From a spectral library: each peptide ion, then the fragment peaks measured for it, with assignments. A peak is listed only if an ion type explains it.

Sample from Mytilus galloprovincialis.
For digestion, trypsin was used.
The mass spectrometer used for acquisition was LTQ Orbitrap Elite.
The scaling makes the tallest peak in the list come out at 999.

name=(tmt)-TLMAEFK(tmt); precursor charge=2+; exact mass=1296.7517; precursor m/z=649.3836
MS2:
120.081 | 75 [imm. F]; 230.170 | 999 [tag ion]; 303.223 | 190 [a1]; 331.218 | 417 [b1]; 332.128 | 23 [MAE internal]; 376.276 | 280 [y1]; 416.306 | 110 [a2]; 426.290 | 41 [b2-H2O]; 444.301 | 302 [b2]; 523.344 | 228 [y2]
547.346 | 69 [a3]; 575.342 | 282 [b3]; 618.382 | 28 [a4]; 646.379 | 158 [b4]; 652.384 | 128 [y3]; 723.425 | 130 [y4]; 747.423 | 53 [a5]; 775.422 | 200 [b5]; 854.466 | 107 [y5]; 922.483 | 31 [b6]
967.554 | 72 [y6]
//
Certainty: near certain

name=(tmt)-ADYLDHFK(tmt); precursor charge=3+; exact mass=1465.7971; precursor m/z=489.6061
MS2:
110.071 | 999 [imm. H]; 120.081 | 70 [imm. F]; 136.076 | 188 [imm. Y]; 225.099 | 70 [DH-CO internal]; 230.170 | 418 [tag ion]; 251.102 | 28 [DY-CO internal]; 253.093 | 96 [DH internal]; 257.140 | 67 [HF-CO internal]; 273.213 | 61 [a1]; 279.097 | 20 [DY internal]
285.135 | 42 [HF internal]; 301.208 | 120 [b1]; 359.249 | 12 [y1-NH3]; 366.177 | 12 [LDH internal]; 376.276 | 559 [y1]; 379.215 | 12 [y4-H2O++]; 416.235 | 949 [b2]; 472.739 | 12 [b6++]; 523.344 | 741 [y2]; 551.304 | 205 [a3]
579.298 | 467 [b3]; 660.404 | 162 [y3]; 664.388 | 68 [a4]; 692.382 | 119 [b4]; 775.431 | 57 [y4]; 807.410 | 581 [b5]
//
Certainty: near certain

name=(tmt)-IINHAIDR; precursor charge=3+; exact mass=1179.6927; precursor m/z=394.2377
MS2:
110.071 | 999 [imm. H]; 112.087 | 45 [imm. R-NH3]; 157.134 | 122 [AI-CO internal]; 158.093 | 129 [y1-NH3]; 175.119 | 660 [y1]; 181.108 | 55 [HA-CO internal]; 185.129 | 42 [AI internal]; 209.103 | 76 [HA internal]; 229.119 | 40 [ID internal]; 230.170 | 678 [tag ion]
273.120 | 212 [y2-NH3]; 290.146 | 97 [y2]; 315.259 | 406 [a1]; 343.254 | 742 [b1]; 345.710 | 45 [b4-NH3++]; 403.230 | 273 [y3]; 428.344 | 100 [a2]; 456.338 | 583 [b2]; 474.267 | 463 [y4]; 542.386 | 113 [a3]
570.382 | 343 [b3]; 611.327 | 48 [y5]
//
Certainty: near certain

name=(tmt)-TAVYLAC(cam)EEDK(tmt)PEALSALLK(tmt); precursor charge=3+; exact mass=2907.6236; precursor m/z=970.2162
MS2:
230.170 | 999 [tag ion]; 303.223 | 90 [a1]; 331.218 | 152 [b1]; 374.260 | 80 [a2]; 376.275 | 154 [y1]; 402.254 | 351 [b2]; 473.326 | 79 [a3]; 489.358 | 120 [y2]; 501.324 | 302 [b3]; 636.389 | 68 [a4]
664.387 | 348 [b4]; 760.510 | 150 [y5]; 777.462 | 74 [b5]; 848.504 | 75 [b6]; 1170.724 | 119 [y9]
//
Certainty: near certain